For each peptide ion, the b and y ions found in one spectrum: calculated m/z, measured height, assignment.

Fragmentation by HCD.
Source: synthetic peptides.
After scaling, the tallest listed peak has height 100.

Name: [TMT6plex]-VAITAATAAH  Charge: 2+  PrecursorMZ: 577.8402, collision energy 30
156.077 100 y1
227.114 32 y2
298.151 9 y3
329.239 6 b1
399.199 4 y4
400.276 5 b2
470.236 1 y5
513.360 7 b3
541.273 1 y6
614.407 6 b4
685.445 7 b5
756.482 9 b6
857.529 5 b7
928.567 5 b8
999.604 9 b9

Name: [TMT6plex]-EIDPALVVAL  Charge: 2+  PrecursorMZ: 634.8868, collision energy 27
132.102 4 y1
203.139 13 y2
302.207 10 y3
587.324 9 b3
755.414 56 b5
868.498 100 b6
967.566 52 b7
1066.635 6 b8

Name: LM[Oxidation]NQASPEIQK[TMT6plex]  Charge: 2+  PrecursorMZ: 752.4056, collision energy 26
261.127 12 b2
375.170 7 b3
376.276 12 y1
422.260 3 y5++
503.228 13 b4
504.334 17 y2
574.265 13 b5
617.418 9 y3
622.346 8 y9++
661.297 12 b6
695.864 4 y10++
746.461 2 y4
843.514 100 y5
887.393 2 b8
930.546 50 y6
1000.477 3 b9
1001.583 29 y7
1129.641 5 y8
1243.684 15 y9

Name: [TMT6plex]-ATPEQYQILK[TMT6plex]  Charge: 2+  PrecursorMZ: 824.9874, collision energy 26
301.207 41 b1
376.276 61 y1
402.255 100 b2
489.360 38 y2
602.444 19 y3
624.363 14 y8++
628.350 20 b4
674.887 15 y9++
730.502 19 y4
756.409 19 b5
893.566 20 y5
919.472 15 b6
1021.624 19 y6
1047.531 21 b7
1150.667 4 y7
1160.615 32 b8
1247.720 99 y8
1273.699 32 b9
1348.767 26 y9

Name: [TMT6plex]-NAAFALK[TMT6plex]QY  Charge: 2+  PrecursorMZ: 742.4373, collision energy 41
182.081 2 y1
310.140 1 y2
344.213 88 b1
415.250 84 b2
486.287 100 b3
587.871 26 b7++
633.356 91 b4
651.900 10 b8++
667.398 43 y3
704.393 96 b5
780.482 23 y4
817.477 42 b6
851.519 23 y5
998.587 15 y6
1069.624 10 y7
1140.661 8 y8

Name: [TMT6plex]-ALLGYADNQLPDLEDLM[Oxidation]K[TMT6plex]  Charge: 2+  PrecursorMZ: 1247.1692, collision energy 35
301.207 66 b1
376.276 47 y1
414.291 96 b2
523.311 13 y2
527.375 85 b3
584.397 74 b4
636.395 28 y3
747.460 62 b5
751.422 15 y4
818.497 37 b6
880.465 9 y5
933.524 100 b7
993.549 21 y6
1047.567 35 b8
1108.576 3 y7
1175.626 93 b9
1205.629 63 y8
1288.710 94 b10
1318.713 10 y9
1385.763 1 b11
1446.771 3 y10
1500.790 24 b12
1560.814 10 y11
1613.874 6 b13
1675.841 4 y12
1742.916 6 b14
1746.878 4 y13
1857.943 18 b15
1966.963 4 y15
1971.027 4 b16

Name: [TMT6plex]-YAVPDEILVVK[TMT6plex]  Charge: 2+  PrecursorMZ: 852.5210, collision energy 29
376.276 18 y1
393.234 14 b1
464.271 31 b2
475.344 19 y2
563.339 100 b3
574.413 13 y3
687.497 9 y4
775.419 17 b5
800.581 5 y5
904.461 9 b6
929.623 16 y6
1017.545 8 b7
1044.650 1 y7
1130.630 10 b8
1141.703 100 y8
1229.698 11 b9
1240.771 11 y9
1311.808 10 y10
1328.766 12 b10